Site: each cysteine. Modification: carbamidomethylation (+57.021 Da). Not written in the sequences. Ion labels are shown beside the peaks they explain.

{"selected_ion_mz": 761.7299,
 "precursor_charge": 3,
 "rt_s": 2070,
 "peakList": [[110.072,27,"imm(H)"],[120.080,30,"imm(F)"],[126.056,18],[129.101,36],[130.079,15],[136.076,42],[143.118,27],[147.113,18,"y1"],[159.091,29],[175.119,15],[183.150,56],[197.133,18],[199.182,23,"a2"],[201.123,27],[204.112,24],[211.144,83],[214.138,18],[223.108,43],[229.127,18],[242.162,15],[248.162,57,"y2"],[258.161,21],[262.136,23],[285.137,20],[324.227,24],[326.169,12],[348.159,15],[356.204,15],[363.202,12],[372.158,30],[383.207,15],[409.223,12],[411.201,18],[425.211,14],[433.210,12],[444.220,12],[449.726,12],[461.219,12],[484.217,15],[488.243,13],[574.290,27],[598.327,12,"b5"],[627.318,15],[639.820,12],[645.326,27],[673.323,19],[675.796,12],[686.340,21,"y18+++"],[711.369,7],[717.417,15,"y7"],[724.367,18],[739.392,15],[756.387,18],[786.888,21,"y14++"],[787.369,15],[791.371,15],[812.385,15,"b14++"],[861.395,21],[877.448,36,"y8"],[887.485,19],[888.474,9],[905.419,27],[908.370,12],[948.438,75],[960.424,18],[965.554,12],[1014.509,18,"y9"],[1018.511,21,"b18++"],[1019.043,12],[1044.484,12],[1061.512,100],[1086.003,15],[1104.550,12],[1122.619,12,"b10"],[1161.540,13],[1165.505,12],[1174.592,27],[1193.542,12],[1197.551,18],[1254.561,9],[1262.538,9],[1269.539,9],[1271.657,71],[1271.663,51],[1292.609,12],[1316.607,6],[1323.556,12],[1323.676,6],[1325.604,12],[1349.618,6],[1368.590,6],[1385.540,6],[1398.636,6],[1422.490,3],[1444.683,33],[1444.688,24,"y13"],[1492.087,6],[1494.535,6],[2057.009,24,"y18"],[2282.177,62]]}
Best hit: LLNEQLKPDAFHCGIALDTK (secure)
PTMs: only the fixed ones | Chemical formula: C101H163N27O31S | Precursor error: -2.2 ppm | Bond coverage: 11 of 19 | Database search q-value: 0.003 | Taxon: Ornithodoros moubata | Measured neutral mass: 2282.168 Da | Order taken from the database: N3-Q5, P8-A10, I15-D18

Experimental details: The sample analysed here came from Ornithodoros moubata. Saliva of adult Ornithodoros moubata ticks was analysed separately for females and males to characterise the salivary proteome. Three biological replicate saliva pools per sex were run by label-free DDA LC-MS/MS. The sample: material: saliva; time: adult. Cleavage enzyme: trypsin. The mass spectrometer was TripleTOF 6600.